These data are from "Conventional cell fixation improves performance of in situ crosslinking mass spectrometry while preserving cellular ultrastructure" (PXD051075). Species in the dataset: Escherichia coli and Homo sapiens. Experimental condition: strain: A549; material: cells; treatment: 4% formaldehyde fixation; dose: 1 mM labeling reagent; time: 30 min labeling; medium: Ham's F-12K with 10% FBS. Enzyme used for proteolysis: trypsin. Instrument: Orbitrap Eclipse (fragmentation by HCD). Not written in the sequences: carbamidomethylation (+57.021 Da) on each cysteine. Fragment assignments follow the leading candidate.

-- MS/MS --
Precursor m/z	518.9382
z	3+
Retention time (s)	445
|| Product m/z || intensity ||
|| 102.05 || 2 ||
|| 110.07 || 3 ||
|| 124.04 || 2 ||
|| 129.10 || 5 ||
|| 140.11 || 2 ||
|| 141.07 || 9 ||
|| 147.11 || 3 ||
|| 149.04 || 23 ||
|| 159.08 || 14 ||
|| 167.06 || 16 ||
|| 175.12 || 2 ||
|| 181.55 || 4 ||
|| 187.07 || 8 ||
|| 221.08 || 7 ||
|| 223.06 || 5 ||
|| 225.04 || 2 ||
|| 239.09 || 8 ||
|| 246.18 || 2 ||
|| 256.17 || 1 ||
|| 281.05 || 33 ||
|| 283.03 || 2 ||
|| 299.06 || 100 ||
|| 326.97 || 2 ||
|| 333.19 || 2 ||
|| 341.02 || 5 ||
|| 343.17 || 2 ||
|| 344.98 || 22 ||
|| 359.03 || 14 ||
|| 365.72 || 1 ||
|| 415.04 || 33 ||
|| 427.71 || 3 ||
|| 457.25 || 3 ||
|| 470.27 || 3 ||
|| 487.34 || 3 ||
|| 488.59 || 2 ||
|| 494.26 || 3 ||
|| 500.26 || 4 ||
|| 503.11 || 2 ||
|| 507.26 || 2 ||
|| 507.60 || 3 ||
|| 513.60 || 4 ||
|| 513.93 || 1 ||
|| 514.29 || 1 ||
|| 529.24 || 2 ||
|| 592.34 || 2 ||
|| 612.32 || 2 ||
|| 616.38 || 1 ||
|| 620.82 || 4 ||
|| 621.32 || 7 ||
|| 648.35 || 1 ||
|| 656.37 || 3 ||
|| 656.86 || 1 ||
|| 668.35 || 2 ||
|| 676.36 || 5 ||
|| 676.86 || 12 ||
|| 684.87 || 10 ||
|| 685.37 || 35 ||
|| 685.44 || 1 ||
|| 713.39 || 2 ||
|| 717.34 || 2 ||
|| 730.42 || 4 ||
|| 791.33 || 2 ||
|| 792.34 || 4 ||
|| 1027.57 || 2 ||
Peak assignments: 147.11 y1, 487.34 y3, 616.38 y4, 730.42 y5, 365.72 y5(2+), 684.87 y11(2+), 187.07 b2, 529.24 b5, 129.10 y1-18, 713.39 y5-17, 676.36 y11-17(2+), 159.08 a2, 102.05 immonium E
Possible peptides:
1) GEGERPAQNEK[+56.0262]RK [40%]